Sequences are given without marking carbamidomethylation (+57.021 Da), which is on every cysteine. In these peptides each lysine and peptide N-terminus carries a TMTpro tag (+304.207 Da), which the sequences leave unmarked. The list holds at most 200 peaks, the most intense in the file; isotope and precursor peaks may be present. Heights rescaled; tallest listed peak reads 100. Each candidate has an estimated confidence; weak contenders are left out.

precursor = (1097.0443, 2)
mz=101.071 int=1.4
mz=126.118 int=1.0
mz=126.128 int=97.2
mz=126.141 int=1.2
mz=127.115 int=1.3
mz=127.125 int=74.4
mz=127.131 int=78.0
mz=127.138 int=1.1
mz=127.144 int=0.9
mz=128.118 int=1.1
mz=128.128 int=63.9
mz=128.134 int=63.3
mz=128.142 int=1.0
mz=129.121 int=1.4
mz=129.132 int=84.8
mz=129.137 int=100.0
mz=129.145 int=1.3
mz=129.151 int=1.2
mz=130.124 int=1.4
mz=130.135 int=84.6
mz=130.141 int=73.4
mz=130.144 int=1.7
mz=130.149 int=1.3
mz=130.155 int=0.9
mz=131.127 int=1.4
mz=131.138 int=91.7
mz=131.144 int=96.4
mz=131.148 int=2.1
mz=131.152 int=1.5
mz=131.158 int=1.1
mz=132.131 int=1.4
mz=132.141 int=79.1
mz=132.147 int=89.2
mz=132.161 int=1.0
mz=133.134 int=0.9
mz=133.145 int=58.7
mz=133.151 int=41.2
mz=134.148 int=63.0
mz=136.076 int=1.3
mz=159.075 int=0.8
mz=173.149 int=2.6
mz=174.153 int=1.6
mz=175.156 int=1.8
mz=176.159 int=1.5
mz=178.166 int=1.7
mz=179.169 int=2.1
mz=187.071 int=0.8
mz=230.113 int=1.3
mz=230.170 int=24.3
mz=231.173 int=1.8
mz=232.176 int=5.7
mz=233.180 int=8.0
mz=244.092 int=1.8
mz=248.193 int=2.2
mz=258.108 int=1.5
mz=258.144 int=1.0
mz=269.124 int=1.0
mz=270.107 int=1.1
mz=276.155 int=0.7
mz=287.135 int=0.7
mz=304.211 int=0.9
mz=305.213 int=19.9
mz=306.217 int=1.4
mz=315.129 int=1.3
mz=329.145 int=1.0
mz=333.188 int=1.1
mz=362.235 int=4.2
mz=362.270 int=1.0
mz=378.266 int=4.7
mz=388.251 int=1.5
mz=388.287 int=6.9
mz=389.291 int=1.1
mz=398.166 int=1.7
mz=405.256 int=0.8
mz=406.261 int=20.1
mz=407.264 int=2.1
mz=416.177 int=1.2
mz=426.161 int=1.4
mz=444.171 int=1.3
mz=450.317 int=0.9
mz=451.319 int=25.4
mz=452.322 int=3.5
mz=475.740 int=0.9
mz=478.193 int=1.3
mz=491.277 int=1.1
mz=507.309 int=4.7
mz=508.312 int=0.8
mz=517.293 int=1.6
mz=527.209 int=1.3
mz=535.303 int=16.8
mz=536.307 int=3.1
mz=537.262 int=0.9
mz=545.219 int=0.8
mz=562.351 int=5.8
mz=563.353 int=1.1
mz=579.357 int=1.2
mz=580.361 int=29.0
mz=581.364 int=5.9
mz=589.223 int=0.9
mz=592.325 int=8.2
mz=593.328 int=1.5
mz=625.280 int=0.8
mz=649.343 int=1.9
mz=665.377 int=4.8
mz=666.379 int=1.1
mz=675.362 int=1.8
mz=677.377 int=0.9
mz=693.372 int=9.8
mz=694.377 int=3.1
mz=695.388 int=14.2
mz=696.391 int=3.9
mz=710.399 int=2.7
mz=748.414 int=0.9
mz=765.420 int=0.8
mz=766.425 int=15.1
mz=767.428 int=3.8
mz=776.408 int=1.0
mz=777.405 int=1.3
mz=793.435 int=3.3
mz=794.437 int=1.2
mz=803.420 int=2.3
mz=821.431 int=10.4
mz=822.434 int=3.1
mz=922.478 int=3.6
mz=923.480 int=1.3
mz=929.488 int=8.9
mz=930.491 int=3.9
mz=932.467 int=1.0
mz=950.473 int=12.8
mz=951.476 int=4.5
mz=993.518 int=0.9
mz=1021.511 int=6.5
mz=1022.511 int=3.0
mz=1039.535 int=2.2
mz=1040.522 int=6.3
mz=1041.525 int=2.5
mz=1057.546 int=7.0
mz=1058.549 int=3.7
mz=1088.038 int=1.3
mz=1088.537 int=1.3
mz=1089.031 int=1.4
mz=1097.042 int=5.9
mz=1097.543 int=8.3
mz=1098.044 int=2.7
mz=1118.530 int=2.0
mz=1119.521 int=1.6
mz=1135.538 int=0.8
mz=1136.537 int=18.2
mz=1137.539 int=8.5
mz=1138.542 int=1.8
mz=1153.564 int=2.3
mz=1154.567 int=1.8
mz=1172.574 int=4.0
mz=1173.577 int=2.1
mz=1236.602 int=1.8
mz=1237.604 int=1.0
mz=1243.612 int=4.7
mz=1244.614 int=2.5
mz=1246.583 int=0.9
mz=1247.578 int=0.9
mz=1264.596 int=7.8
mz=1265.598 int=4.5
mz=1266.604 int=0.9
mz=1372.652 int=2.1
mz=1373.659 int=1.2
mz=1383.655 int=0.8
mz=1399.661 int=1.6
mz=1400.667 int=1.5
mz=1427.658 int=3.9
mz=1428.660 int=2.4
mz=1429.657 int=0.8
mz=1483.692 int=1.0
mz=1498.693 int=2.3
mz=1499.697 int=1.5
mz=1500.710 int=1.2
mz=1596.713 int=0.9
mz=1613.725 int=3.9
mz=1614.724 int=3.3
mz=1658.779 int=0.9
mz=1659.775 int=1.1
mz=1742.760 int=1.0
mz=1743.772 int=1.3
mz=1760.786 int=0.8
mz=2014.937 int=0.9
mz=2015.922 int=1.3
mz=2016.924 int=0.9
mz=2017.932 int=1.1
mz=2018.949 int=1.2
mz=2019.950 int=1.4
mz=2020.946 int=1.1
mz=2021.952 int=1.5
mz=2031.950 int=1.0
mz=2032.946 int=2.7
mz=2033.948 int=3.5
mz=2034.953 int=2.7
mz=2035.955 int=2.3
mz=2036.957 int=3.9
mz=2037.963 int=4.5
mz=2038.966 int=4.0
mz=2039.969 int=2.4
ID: TEGTQEADQYADEK
Reliability: very strong
Modified residues: only the fixed ones
Mass error: +0.5 ppm
Cleavages seen: 13 of 13
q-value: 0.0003
Protein's organism: Homo sapiens
Identified fragments: [(129.137, "reporter ion"), (126.128, "reporter ion"), (131.144, "reporter ion"), (131.138, "reporter ion"), (132.147, "reporter ion"), (129.132, "reporter ion"), (130.135, "reporter ion"), (132.141, "reporter ion"), (127.131, "reporter ion"), (127.125, "reporter ion"), (130.141, "reporter ion"), (128.128, "reporter ion"), (128.134, "reporter ion"), (134.148, "reporter ion"), (133.145, "reporter ion"), (133.151, "reporter ion"), (580.361, "y2"), (451.319, "y1"), (406.261, "b1"), (305.213, "intact tag"), (1136.537, "b8"), (535.303, "b2"), (766.425, "y4"), (695.388, "y3"), (950.473, "b6"), (821.431, "b5"), (693.372, "b4"), (929.488, "y5"), (1137.539, "b8+i"), (1097.543, "prec^2+i"), (592.325, "b3"), (1264.596, "b9"), (1057.546, "y6"), (1021.511, "b7"), (1040.522, "y6-NH3"), (581.364, "y2+i"), (1097.042, "prec^2"), (562.351, "y2-H2O"), (665.377, "a4"), (378.266, "a1"), (507.309, "a2"), (1243.612, "y8"), (1265.598, "b9+i"), (951.476, "b6+i"), (1172.574, "y7"), (1427.658, "b10"), (696.391, "y3+i"), (930.491, "y5+i"), (1613.725, "b12"), (767.428, "y4+i"), (1058.549, "y6+i"), (922.478, "a6"), (452.322, "y1+i"), (1614.724, "b12+i"), (793.435, "a5"), (536.307, "b2+i"), (822.434, "b5+i"), (694.377, "b4+i"), (1022.511, "b7+i"), (1098.044, "prec^2+2i"), (1244.614, "y8+i"), (1041.525, "y6-NH3+i"), (1428.660, "b10+i"), (803.420, "b5-H2O"), (1498.693, "b11"), (1039.535, "y6-H2O"), (407.264, "b1+i"), (1372.652, "y9"), (131.148, "reporter ion"), (1173.577, "y7+i"), (1118.530, "b8-H2O"), (1138.542, "b8+2i"), (1236.602, "a9"), (244.092, "int. DQ"), (675.362, "b4-H2O"), (130.144, "reporter ion"), (517.293, "b2-H2O"), (1399.661, "a10"), (593.328, "b3+i"), (1400.667, "a10+i"), (1499.697, "b11+i"), (258.108, "int. QE"), (1089.031, "prec-H2O^2+2i"), (101.071, "imm. Q"), (306.217, "intact tag+i"), (1743.772, "b13+i"), (230.113, "int. TQ"), (130.149, "reporter ion"), (315.129, "int. ADQ"), (1088.537, "prec-H2O^2+i"), (444.171, "int. QEAD"), (129.145, "reporter ion"), (923.480, "a6+i"), (136.076, "imm. Y"), (478.193, "int. ADQY"), (1088.038, "prec-H2O^2"), (416.177, "int. EGTQ"), (794.437, "a5+i"), (1500.710, "b11+2i"), (1373.659, "y9+i"), (127.138, "reporter ion"), (666.379, "a4+i"), (1659.775, "y12+i"), (563.353, "y2-H2O+i"), (126.118, "reporter ion"), (269.124, "int. GTQ-H2O"), (1237.604, "a9+i"), (329.145, "int. QEA"), (128.142, "reporter ion"), (1742.760, "b13"), (1483.692, "y10-NH3"), (932.467, "b6-H2O"), (677.377, "y3-H2O"), (1266.604, "b9+2i"), (993.518, "a7"), (1658.779, "y12"), (1246.583, "b9-H2O"), (748.414, "y4-H2O"), (1247.578, "b9-H2O+i"), (187.071, "int. EG"), (1429.657, "b10+2i"), (508.312, "a2+i"), (159.075, "int. GT"), (287.135, "int. GTQ")]

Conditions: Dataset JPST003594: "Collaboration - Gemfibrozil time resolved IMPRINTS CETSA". Sampled organism(s): Homo sapiens. The sample: strain: PC3; fraction: 18. Digestion: trypsin. Run on Q Exactive, fragmented with HCD.